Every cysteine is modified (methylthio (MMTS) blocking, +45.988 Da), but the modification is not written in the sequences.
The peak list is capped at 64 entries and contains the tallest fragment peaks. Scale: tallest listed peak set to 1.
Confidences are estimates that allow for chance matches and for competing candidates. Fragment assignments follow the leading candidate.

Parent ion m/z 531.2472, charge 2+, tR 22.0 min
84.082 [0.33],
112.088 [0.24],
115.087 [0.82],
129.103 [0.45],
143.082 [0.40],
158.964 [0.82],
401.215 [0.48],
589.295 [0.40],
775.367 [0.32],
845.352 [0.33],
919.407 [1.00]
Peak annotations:
112.09  imm R-NH3
115.09  a2
143.08  b2
401.22  y3
589.30  y5
775.37  y7
845.35  y8-NH3
919.41  y9
Top candidate: AAGSGESTPER
Estimated confidence: good, 90%
Modified residues: none; Chemical formula: C41H68N14O19; Monoisotopic mass: 1060.4785 Da; Precursor mass error: +1.3 ppm; Matched intensity: 71%; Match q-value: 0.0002; Source protein: Cell division control protein 4 (CDC4, P07834); Residues: 68-78; Measured neutral mass: 1060.480 Da

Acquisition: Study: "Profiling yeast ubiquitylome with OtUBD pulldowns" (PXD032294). The sample was prepared from Saccharomyces cerevisiae. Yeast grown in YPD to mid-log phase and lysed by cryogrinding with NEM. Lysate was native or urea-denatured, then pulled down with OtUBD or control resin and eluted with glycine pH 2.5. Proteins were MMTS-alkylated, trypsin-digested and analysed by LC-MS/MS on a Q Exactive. Recorded for this sample: material: whole cell lysate, affinity pulldown eluate; medium: YPD; time: mid-exponential phase. The protease used was trypsin. For these measurements the instrument was Q Exactive.